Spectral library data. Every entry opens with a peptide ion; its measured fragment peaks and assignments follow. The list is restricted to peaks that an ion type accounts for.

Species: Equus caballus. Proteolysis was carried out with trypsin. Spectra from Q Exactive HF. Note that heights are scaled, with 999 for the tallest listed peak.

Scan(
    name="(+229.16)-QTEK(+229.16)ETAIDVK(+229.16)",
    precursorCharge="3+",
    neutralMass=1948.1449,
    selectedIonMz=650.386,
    masses=[230.170, 330.234, 358.228, 376.275, 475.344, 537.813, 590.371, 623.855, 644.719, 680.396, 681.425, 703.455, 737.911, 774.494, 796.467, 875.540],
    heights=[999, 92, 265, 369, 694, 172, 297, 228, 110, 84, 98, 158, 645, 140, 127, 143],
    annotation=["cleaved tag", "a1", "b1", "y1", "y2", "b5++", "y3", "b7++", "precursor-NH3+++", "b8++", "y8++", "y4", "b9++", "y5", "y10++", "y6"]
)
Reliability: confident, 99%

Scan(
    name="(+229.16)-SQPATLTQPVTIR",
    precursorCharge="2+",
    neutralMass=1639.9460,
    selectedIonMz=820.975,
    masses=[175.119, 187.144, 197.128, 215.139, 230.170, 280.166, 288.203, 289.207, 298.176, 317.202, 372.224, 417.266, 427.250, 445.261, 568.344, 585.374, 613.350, 713.429, 714.398, 811.976, 812.471, 814.478, 827.483, 927.564, 928.526, 1028.607, 1056.589, 1099.648, 1196.700, 1324.760],
    heights=[457, 100, 70, 88, 627, 77, 84, 144, 149, 599, 94, 398, 115, 710, 141, 234, 171, 75, 207, 138, 165, 141, 159, 116, 148, 152, 246, 110, 999, 151],
    annotation=["y1", "int(TL-CO)", "int(PV)", "int(TL)", "cleaved tag", "int(PVT-H2O)", "y2", "a1", "int(PVT)", "b1", "y3-NH3", "a2", "b2-H2O", "b2", "y5-NH3", "y5", "b4", "y6", "b5", "precursor-H2O++", "precursor-NH3++", "y7", "b6", "y8", "b7", "y9", "b8", "y10", "y11", "y12"]
)
Reliability: confident, 99%

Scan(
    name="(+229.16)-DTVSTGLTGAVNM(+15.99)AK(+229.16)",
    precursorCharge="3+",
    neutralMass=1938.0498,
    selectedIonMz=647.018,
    masses=[159.076, 230.113, 230.170, 345.197, 376.275, 446.244, 447.312, 517.318, 530.350, 545.313, 594.348, 614.333, 632.345, 644.392, 708.389, 715.382, 733.393, 743.461, 772.402, 790.413, 875.503, 903.496, 1061.567, 1132.606],
    heights=[150, 120, 597, 129, 600, 228, 632, 93, 288, 356, 139, 103, 263, 543, 193, 141, 174, 152, 158, 999, 104, 228, 128, 129],
    annotation=["int(TG)", "int(TGA)", "cleaved tag", "b1", "y1", "b2", "y2", "a3", "y3-CH4SO", "b3", "y3", "b4-H2O", "b4", "y4-CH4SO", "y4", "b5-H2O", "b5", "y5-CH4SO", "b6-H2O", "b6", "a7", "b7", "b9", "b10"]
)
Reliability: confident, 99%

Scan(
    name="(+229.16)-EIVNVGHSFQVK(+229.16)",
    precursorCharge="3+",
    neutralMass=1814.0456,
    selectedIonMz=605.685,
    masses=[110.072, 120.081, 167.093, 195.087, 207.088, 214.118, 225.098, 230.170, 264.109, 282.119, 331.217, 359.212, 376.275, 444.301, 472.296, 475.344, 478.779, 489.782, 524.292, 533.298, 543.370, 571.365, 586.375, 599.684, 603.402, 657.412, 685.407, 750.470, 756.481, 784.476, 837.502, 841.497],
    heights=[999, 34, 112, 70, 28, 28, 73, 199, 30, 28, 42, 194, 302, 66, 267, 227, 27, 58, 78, 70, 26, 249, 70, 25, 161, 54, 521, 197, 54, 159, 248, 434],
    annotation=["immonium H", "immonium F", "int(GH-CO)", "int(GH)", "int(HS-H2O)", "int(VN)", "int(HS)", "cleaved tag", "int(GHS-H2O)", "int(GHS)", "a1", "b1", "y1", "a2", "b2", "y2", "y6-H2O++", "b7++", "b8-H2O++", "b8++", "a3", "b3", "y3-NH3", "precursor-H2O+++", "y3", "a4", "b4", "y4", "a5", "b5", "y5", "b6"]
)
Reliability: confident, 99%

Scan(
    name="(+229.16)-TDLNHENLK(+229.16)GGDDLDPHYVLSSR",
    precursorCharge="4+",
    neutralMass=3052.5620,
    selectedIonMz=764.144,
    masses=[110.071, 175.119, 207.124, 230.170, 235.118, 273.134, 301.129, 349.182, 398.182, 405.719, 431.232, 446.244, 462.266, 470.240, 479.758, 527.261, 559.328, 561.334, 623.322, 673.371, 699.359, 724.398, 762.434, 810.428, 861.456, 876.966, 934.480, 939.472, 958.509, 1039.530, 1040.027, 1048.536],
    heights=[500, 77, 208, 167, 599, 63, 82, 76, 68, 68, 478, 213, 187, 79, 396, 60, 65, 483, 60, 237, 112, 999, 54, 47, 171, 82, 178, 56, 270, 56, 108, 609],
    annotation=["immonium H", "y1", "int(PH-CO)", "cleaved tag", "int(PH)", "int(HY-CO)", "int(HY)", "y3", "int(PHY)", "b5++", "y7++", "b2", "y4", "b6++", "y8++", "b7++", "b3", "y5", "b13+++", "b4", "b15+++", "y6", "b9++", "b5", "y7", "b12++", "b13++", "b6", "y8", "b15-H2O++", "b15-NH3++", "b15++"]
)
Reliability: confident, 99%